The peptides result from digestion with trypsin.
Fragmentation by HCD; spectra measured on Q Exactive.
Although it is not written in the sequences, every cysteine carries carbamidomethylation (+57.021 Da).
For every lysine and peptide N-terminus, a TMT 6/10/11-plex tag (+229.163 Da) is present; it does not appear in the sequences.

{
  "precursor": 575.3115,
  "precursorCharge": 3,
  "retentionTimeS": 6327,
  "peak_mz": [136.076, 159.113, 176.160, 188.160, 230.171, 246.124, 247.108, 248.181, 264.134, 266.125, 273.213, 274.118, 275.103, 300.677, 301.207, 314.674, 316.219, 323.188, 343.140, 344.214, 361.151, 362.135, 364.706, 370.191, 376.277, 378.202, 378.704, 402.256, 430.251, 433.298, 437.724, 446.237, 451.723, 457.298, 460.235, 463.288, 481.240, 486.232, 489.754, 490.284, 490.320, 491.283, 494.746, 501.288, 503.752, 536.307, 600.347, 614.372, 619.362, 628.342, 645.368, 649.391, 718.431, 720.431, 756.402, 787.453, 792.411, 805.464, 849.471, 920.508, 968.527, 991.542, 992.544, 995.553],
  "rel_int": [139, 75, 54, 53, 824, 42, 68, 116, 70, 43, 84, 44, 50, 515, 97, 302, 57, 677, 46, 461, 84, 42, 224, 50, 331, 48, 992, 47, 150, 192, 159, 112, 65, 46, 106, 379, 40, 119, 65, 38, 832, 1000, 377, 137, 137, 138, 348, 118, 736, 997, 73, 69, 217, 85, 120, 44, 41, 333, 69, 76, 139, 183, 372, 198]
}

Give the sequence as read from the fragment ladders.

Charge 3+ and m/z 575.3115 put the neutral mass of the precursor at 1722.913 Da.

The y ions, taken from the C-terminus, build up from water plus a proton (19.018):
y1 376.277: +357.259 = K(+229.16)
y2 433.298: +57.021 = G
y3 490.320: +57.022 = G
y4 619.362: +129.042 = E
y5 718.431: +99.069 = V
y6 805.464: +87.033 = S
y7 968.527: +163.063 = Y
From the end of the y ladder to the whole peptide (MH+): 755.39 = unidentified residues

With a proton (1.007) as the starting point, the b ladder from the N-terminus reads:
b1 344.214: +343.207 = N with the terminal +229.16
b2 491.283: +147.069 = F
b3 628.342: +137.059 = H
b4 756.402: +128.060 = Q

Answer: the peptide is NFHQYSVEGGK, with calculated mass 1722.910 Da.

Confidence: 99%
Matched peaks: {"376.277": "y1", "433.298": "y2", "490.320": "y3", "619.362": "y4", "718.431": "y5", "805.464": "y6", "968.527": "y7", "344.214": "b1", "491.283": "b2", "628.342": "b3", "314.674": "b3^2+", "756.402": "b4", "378.704": "b4^2+", "460.235": "b5^2+", "503.752": "b6^2+", "787.453": "y6-H2O", "370.191": "b4-NH3^2+", "451.723": "b5-NH3^2+", "494.746": "b6-H2O^2+", "316.219": "a1", "463.288": "a2", "600.347": "a3", "266.125": "internal HQ", "136.076": "immonium Y", "230.171": "intact tag"}